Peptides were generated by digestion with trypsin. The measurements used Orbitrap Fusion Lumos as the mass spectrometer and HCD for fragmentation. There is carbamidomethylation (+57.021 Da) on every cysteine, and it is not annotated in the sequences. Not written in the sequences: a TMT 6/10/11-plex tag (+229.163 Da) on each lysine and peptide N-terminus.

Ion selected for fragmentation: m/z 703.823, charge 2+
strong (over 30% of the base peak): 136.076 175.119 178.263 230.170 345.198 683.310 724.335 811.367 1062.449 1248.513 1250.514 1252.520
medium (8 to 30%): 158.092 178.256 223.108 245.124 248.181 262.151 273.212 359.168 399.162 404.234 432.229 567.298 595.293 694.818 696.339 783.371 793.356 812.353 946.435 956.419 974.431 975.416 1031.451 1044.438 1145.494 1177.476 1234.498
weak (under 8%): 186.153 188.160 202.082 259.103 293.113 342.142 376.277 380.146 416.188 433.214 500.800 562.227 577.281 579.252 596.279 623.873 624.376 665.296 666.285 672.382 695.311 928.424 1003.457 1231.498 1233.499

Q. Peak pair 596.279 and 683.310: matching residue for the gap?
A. Between the peaks lies a gap of 87.031, matching serine (S), for which the residue mass is 87.032.

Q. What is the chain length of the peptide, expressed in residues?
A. Peptide length = 10 residues.

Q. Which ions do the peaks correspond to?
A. y9 at 1062.449, b5 at 811.367, b4 at 724.335, b1 at 345.198, imm(Y) at 136.076, cleaved tag at 230.170, y6 at 683.310, y1 at 175.119, b7 at 1031.451, b5-H2O at 793.356, b3 at 595.293, b2 at 432.229, y8 at 975.416, a4 at 696.339, a3 at 567.298, a6 at 946.435, y1-NH3 at 158.092, b6 at 974.431, b8 at 1145.494, y7 at 812.353, prec-H2O^2 at 694.818, y2-NH3 at 245.124, a2 at 404.234, y9-H2O at 1044.438, b6-H2O at 956.419, a5 at 783.371, y3-NH3 at 359.168, y2 at 262.151, y5 at 596.279, y4-NH3 at 416.188, NS internal at 202.082, y4 at 433.214, prec-NH3^2 at 695.311, YE internal at 293.113, y5-NH3 at 579.252, y6-NH3 at 666.285, b3-H2O at 577.281, GNS internal at 259.103, SYE internal at 380.146, y6-H2O at 665.296, a7 at 1003.457

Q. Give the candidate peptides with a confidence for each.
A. DSYESYGNSR
Reliability: firm

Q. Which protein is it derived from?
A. Heterogeneous nuclear ribonucleoprotein G-like 1-like protein (Rbmx, A0A061I1F0), residues 305 to 314; the same sequence is also encoded elsewhere (other genes: 2).

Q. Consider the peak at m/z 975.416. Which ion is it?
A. m/z 975.416 is labelled y8, which refers to the last 8 residues (YESYGNSR), charge 1+.

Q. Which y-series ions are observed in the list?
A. y1, y2, y4, y5, y6, y7, y8 and y9.